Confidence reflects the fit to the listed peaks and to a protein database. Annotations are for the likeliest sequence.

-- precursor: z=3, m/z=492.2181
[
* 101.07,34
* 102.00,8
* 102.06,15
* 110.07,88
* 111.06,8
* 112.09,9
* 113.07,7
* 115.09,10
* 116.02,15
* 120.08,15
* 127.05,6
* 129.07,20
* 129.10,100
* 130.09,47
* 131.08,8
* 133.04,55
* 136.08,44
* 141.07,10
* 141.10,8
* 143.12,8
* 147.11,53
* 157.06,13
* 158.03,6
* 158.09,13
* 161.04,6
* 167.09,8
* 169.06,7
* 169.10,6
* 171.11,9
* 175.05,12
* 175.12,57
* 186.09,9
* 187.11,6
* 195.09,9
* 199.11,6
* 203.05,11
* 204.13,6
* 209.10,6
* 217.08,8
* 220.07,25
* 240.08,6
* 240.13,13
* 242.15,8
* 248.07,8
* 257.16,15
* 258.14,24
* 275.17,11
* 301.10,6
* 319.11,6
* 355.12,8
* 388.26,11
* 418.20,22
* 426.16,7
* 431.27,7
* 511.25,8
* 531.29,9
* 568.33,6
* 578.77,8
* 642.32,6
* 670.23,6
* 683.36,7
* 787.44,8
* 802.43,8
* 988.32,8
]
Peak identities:
- Imm-Q, 101.07
- Imm-E, 102.06
- Imm-H, 110.07
- y1-H2O, 129.10
- y1-NH3, 130.09
- a1, 133.04
- y1, 147.11
- a2, 220.07
- b2, 248.07
- y2-H2O, 257.16
- y2-NH3, 258.14
- y2, 275.17
- b3-H2O, 301.10
- b3, 319.11
- int. C[+57.0215]GH, 355.12
- y3, 388.26
- int. AC[+57.0215]GH, 426.16
- y10²⁺, 578.77
- y7, 802.43
- b9, 988.32
Possible identities:
1. C[+57.0215]SAC[+57.0215]GHAEDVLQK: 0.99
PTMs: carbamidomethylation on C1 and carbamidomethylation on C4; Chemical formula: C58H95N19O22S2; Theoretical neutral mass: 1473.6340 Da; Error: -1.1 ppm; Intensity explained: 53%; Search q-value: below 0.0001; Source protein: Zinc ribbon domain protein (L490_4970, A0ABR4RFV3); Residues: 8-20

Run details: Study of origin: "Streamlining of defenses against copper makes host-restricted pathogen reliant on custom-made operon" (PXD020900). Sample origin: Bordetella bronchiseptica. Proteolysis: trypsin. The peptides were measured on Q Exactive.